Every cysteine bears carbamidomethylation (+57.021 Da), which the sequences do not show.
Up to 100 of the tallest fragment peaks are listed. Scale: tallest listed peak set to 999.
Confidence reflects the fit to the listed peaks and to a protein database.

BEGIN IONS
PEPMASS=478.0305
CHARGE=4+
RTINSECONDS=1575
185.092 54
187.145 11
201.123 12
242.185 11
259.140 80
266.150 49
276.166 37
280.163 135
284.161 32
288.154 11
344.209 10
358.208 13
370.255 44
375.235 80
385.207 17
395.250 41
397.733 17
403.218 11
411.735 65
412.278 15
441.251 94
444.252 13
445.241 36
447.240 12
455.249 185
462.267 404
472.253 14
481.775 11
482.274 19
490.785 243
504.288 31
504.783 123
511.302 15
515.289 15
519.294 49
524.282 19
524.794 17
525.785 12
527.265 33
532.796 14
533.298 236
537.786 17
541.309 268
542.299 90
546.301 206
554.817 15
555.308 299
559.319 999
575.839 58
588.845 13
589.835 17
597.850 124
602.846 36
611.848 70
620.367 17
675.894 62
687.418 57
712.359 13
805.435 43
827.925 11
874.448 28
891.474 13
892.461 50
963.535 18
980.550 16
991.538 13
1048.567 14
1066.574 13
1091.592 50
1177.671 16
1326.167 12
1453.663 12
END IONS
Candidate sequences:
* RVRPPSESVTLKPSVTR (99%)
Modified residues: none; Molecular formula: C82H145N27O25; Calculated monoisotopic mass: 1908.0905 Da; Intensity explained: 74%; Cleavages seen: 10 of 16; Order taken from the database: R1-R3, P4-E7, T16-R17
Annotation:
| m/z | ion |
|---|---|
| 185.092 | int PS |
| 201.123 | int VT |
| 242.185 | int LK |
| 259.140 | y2-NH3 |
| 266.150 | int PSV-H2O |
| 276.166 | y2 |
| 280.163 | y5++ |
| 284.161 | int PSV |
| 288.154 | int SVT |
| 344.209 | y6++ |
| 358.208 | y3-NH3 |
| 375.235 | y3 |
| 385.207 | int PSVT |
| 395.250 | b3-NH3 |
| 403.218 | b7-NH3++ |
| 411.735 | b7++ |
| 412.278 | b3 |
| 444.252 | y4-H2O |
| 445.241 | y4-NH3 |
| 455.249 | b8++ |
| 462.267 | y4 |
| 504.783 | b9++ |
| 541.309 | y5-H2O |
| 542.299 | y5-NH3 |
| 546.301 | b10-H2O++ |
| 555.308 | b10++ |
| 559.319 | y5 |
| 602.846 | b11-H2O++ |
| 611.848 | b11++ |
| 675.894 | b12++ |
| 687.418 | y6 |
| 805.435 | b7-NH3 |
| 891.474 | b8-H2O |
| 892.461 | b8-NH3 |
| 991.538 | b9-NH3 |
| 1091.592 | b10-H2O |

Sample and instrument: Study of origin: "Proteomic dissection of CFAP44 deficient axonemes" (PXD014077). Sample from Leishmania mexicana MHOM/GT/2001/U1103. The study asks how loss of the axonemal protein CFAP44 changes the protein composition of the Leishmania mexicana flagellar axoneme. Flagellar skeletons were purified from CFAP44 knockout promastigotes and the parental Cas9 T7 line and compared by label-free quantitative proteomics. Experimental condition: strain: MHOM/GT/2001/U1103 Cas9 T7; material: flagellar skeletons (axonemes) of promastigotes; genotype: parental (Cas9 T7); extract: detergent- and salt-insoluble flagellar skeleton fraction. Peptides were produced with trypsin as the protease. Fragment spectra were generated by HCD and measured on Q Exactive.